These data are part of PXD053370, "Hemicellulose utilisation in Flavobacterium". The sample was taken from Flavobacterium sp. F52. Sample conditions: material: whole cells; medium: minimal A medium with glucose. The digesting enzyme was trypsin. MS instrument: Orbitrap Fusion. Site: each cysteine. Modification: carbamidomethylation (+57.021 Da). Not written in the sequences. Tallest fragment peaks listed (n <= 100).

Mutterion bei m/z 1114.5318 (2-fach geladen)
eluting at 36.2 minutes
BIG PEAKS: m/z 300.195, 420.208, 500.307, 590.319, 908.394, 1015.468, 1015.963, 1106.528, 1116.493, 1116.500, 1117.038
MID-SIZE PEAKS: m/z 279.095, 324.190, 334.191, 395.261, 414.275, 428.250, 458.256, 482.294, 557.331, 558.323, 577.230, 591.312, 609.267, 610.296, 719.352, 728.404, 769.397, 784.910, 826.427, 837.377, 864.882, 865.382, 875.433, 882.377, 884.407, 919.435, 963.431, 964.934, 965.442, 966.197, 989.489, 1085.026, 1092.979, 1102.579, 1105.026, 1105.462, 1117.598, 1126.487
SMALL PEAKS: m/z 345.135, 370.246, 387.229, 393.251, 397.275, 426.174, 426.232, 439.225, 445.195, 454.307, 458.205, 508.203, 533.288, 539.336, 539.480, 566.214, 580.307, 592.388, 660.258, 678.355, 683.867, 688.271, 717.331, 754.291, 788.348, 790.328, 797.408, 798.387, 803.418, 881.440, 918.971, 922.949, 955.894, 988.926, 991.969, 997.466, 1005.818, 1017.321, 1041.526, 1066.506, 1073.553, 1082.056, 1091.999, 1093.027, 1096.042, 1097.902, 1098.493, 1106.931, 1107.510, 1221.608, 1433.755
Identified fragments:
* 300.195 = b3
* 395.261 = b4-H2O
* 420.208 = y4
* 482.294 = b5-H2O
* 500.307 = b5
* 533.288 = y5
* 557.331 = b6
* 590.319 = y6
* 719.352 = y7
* 769.397 = b8
* 826.427 = b9
* 864.882 = y16 2+
* 865.382 = y16 2+ iso1
* 908.394 = y17 2+
* 963.431 = y9
* 964.934 = y18 2+
* 965.442 = y18 2+ iso1
* 989.489 = b10
* 1015.468 = y19 2+
* 1015.963 = y19 2+ iso1
* 1102.579 = b11
* 1126.487 = y10
First choice: VVTISGPDGYIYDEEGISGEK [tentative]; or VVTLSGPDGYIYDEEGISGEK [tentative]
The sequence fits with Ile and with Leu.
Precursor neutral mass: 2227.049 Da